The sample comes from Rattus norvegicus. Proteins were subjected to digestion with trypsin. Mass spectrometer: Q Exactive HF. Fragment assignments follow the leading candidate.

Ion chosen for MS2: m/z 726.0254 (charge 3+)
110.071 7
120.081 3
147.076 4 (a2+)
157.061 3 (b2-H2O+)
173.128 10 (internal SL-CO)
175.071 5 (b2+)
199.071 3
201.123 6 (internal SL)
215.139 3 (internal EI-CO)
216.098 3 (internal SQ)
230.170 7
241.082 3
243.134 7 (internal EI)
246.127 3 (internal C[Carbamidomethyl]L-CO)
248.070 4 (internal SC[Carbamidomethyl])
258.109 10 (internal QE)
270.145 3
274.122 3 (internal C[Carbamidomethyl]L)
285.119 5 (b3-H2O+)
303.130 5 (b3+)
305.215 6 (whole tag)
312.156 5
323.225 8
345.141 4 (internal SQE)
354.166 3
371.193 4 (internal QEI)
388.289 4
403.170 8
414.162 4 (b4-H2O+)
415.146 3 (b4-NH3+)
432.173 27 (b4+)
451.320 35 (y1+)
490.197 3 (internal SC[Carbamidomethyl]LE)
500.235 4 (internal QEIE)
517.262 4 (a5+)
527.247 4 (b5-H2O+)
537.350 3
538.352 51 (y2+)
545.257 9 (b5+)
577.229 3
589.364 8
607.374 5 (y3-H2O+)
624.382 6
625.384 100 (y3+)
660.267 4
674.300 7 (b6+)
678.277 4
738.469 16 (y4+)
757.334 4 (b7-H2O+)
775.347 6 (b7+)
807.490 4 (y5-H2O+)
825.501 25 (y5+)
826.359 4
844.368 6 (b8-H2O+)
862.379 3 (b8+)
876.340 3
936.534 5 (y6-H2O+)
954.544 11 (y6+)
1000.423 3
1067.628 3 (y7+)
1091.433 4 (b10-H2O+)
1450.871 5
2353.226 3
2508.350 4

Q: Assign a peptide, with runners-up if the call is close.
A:
1. SSQEIETSSC[Carbamidomethyl]LESLSSK[TMTpro], probability 0.99

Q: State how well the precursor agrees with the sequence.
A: Theoretical m/z = 726.0252, thus error = +0.3 ppm.

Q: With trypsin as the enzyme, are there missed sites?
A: The peptide contains none.